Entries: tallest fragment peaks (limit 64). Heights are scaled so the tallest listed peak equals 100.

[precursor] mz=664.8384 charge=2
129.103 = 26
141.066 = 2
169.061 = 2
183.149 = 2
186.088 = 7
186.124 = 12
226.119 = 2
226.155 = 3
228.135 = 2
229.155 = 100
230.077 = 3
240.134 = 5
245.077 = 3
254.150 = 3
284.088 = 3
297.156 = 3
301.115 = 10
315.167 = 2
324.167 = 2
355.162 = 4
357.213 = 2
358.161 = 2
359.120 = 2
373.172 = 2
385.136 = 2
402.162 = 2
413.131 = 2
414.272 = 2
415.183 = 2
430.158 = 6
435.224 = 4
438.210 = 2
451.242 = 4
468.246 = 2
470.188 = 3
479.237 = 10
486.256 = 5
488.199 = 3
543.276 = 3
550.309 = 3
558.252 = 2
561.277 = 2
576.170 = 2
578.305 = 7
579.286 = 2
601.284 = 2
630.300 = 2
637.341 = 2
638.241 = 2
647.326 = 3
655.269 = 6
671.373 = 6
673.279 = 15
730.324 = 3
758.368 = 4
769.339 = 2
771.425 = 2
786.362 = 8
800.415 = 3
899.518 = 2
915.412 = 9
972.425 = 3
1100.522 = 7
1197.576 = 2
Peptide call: ANDEKDLEGKPL
Match probability: 0.99
Modifications: none | Precursor error: +0.2 ppm | Share of listed intensity explained: 68% | Cleavages seen: 10 of 11 | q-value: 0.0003 | Protein: Elongation factor 2 (eef-2, P29691) | Protein's organism: Caenorhabditis elegans | Neutral mass: 1327.662 Da | Stretches of unproven order: A1-N2
Matched peaks:
mz,ion
229.155,y2
414.272,y4
771.425,y7
899.518,y8
186.088,b2
301.115,b3
430.158,b4
558.252,b5
673.279,b6
786.362,b7
915.412,b8
972.425,b9
1100.522,b10
1197.576,b11
169.061,b2-NH3
284.088,b3-NH3
413.131,b4-NH3
655.269,b6-H2O
769.339,b7-NH3
402.162,a4
758.368,a7
186.124,int. GK
226.155,int. KP
230.077,int. ND
245.077,int. DE
297.156,int. EGK-H2O
315.167,int. EGK
355.162,int. DEK-H2O
357.213,int. KDL
358.161,int. DLE
359.120,int. NDE
373.172,int. DEK
415.183,int. DLEG
486.256,int. EKDL
488.199,int. DEKD

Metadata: Organism: Caenorhabditis elegans. The study asks whether the disordered C-terminal domain of the synaptonemal complex protein SYP-4 carries phosphorylation sites that regulate meiotic crossovers in C. elegans. HA-tagged SYP-4 was immunoprecipitated from meiotic nuclei of synchronised young adults (three biological replicates; two trypsin-digested, one chymotrypsin-digested) and analysed for phosphosites. There are no treatment or genotype comparisons. Sample conditions: strain: syp-4::ha(ie29); gfp::cosa-1(meIs8); genotype: HA-tagged SYP-4, GFP-tagged COSA-1; material: meiotic nuclei from germline; time: young adult (48 hours after L1); medium: peptone-enriched nematode growth medium with E. coli OP50; treatment: bait: anti-HA antibody (SYP-4::HA); extract: anti-HA immunoprecipitation, in-gel digestion. Proteins were digested with chymotrypsin.